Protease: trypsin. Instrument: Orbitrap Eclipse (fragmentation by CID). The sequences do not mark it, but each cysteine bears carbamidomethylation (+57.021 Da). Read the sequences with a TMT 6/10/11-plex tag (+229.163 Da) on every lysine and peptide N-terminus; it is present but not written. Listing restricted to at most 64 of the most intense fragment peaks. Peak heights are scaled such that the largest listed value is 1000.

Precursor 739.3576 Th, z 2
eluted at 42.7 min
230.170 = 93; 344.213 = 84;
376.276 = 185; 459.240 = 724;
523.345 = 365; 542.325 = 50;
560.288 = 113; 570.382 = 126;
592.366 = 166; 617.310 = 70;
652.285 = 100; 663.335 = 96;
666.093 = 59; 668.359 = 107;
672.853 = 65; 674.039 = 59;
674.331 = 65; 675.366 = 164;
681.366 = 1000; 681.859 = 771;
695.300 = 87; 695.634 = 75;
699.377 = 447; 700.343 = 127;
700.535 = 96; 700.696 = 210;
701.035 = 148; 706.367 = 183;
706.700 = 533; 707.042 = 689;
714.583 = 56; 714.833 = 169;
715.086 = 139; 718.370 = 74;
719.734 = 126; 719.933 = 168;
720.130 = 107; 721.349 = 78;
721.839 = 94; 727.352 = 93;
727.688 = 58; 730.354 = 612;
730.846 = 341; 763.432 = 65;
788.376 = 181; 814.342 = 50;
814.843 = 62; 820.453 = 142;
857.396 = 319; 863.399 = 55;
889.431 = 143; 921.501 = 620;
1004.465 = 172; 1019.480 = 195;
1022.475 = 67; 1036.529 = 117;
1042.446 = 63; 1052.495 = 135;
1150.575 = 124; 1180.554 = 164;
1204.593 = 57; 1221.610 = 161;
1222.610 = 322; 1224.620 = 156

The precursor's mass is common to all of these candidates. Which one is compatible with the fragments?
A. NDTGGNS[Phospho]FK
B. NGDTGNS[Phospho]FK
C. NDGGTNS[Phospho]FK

A, peptide NDTGGNS[Phospho]FK. b and y ions with a match: 9 for A, 6 for B and 7 for C.

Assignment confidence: 99%
Assignments: 230.170 = cleaved tag, 344.213 = b(1), 376.276 = y(1), 459.240 = b(2), 523.345 = y(2), 560.288 = b(3), 592.366 = y(3)-H3PO4, 617.310 = b(4), 674.331 = b(5), 730.354 = prec-H2O^2, 730.846 = prec-NH3^2, 763.432 = y(5)-H3PO4, 788.376 = b(6), 820.453 = y(6)-H3PO4, 857.396 = b(7)-H3PO4, 921.501 = y(7)-H3PO4, 1004.465 = b(8)-H3PO4, 1019.480 = y(7), 1036.529 = y(8)-H3PO4